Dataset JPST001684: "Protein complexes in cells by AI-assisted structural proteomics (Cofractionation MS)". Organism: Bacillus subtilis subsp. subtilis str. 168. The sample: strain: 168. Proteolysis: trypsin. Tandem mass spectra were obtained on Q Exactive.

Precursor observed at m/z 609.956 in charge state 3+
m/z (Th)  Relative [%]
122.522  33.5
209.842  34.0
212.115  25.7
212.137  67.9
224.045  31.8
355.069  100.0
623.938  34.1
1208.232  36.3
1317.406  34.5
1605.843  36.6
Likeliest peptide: DYTEDVVDIEEPYIK (prob. 0.60) / another sequence or form (prob. 0.40)
Fragment annotation: y3++ +YIK 212.14